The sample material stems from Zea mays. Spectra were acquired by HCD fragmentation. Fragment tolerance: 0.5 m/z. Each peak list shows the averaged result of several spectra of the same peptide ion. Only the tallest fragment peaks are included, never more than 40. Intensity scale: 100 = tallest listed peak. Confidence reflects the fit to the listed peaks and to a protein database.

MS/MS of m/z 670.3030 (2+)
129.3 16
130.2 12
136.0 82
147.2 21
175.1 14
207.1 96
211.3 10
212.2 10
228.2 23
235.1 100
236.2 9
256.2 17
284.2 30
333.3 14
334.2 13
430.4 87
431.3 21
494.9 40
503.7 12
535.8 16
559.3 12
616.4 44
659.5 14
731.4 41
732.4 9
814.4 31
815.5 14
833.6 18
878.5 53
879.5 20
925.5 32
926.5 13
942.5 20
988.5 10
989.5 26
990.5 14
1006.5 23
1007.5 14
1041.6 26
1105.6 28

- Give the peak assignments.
  - 147.2: y1
- 333.3: y2
- 430.4: y3
- 559.3: y4
- 616.4: y5
- 731.4: y6
- 878.5: y7
- 1006.5: y8
- 1105.6: y9
- 235.1: b2
- 334.2: b3
- 1007.5: b9
- 988.5: y8-18
- 494.9: y8-18^2+
- 207.1: a2
- 989.5: b9-18 or y8-17
- 136.0: imm Y
- 431.3: y3 isotope
- 732.4: y6 isotope
- 879.5: y7 isotope

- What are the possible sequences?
  AYVQM[Oxidation]DGEPWK
Confidence in the match: almost certain
Next best: -

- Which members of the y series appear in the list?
  y1, y2, y3, y4, y5, y6, y7, y8 and y9.

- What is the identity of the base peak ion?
  Peak m/z 235.1 -> b2: the first 2 residues (AY), charge 1+.